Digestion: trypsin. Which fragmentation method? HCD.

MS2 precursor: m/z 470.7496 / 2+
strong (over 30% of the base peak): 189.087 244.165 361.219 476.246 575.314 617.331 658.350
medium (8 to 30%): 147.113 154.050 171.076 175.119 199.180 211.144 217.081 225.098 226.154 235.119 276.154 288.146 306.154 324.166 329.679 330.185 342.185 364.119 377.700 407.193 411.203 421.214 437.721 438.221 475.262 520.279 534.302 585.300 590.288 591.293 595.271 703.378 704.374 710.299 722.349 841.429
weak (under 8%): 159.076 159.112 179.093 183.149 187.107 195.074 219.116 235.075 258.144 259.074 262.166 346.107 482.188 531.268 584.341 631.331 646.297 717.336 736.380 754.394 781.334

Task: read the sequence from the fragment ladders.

The 2+ precursor ion, m/z 470.7496, has neutral mass 939.485 Da.

The y series goes from the C-terminus, and its starting value is water plus a proton (19.018):
y1 147.113: +128.095 = K
y2 276.154: +129.041 = E
y3 407.193: +131.039 = M
y4 520.279: +113.086 = L/I
y5 617.331: +97.052 = P
y6 754.394: +137.063 = H
y7 841.429: +87.035 = S
From the end of the y ladder to the whole peptide (MH+): 99.06 = V

The b ladder begins at 1.007 (a proton) and is read from the N-terminus:
b2 187.107: +186.100 = a gap that could be S + V
b3 324.166: +137.059 = H
b4 421.214: +97.048 = P
b5 534.302: +113.088 = L/I
MH+ - H2O - last b ion: 388.18 = a gap, left open

Assigned peptide VSHPLMEK, theoretical mass 939.485 Da. Caveat: nothing in these steps tells L from I.

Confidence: very high
Marked peaks: 147.113 y1, 159.112 a2, 187.107 b2, 258.144 y2-18, 276.154 y2, 306.154 b3-18, 324.166 b3, 342.185 PLM internal, 377.700 y6^2, 407.193 y3, 421.214 b4, 520.279 y4, 534.302 b5, 617.331 y5, 736.380 y6-18, 754.394 y6, 841.429 y7
Another precursor seems to contribute: SEM(+15.99)VDSVR (2+), giving 175.119 y1, 217.081 b2, 361.219 y3, 364.119 b3, 476.246 y4, 575.314 y5, 722.349 y6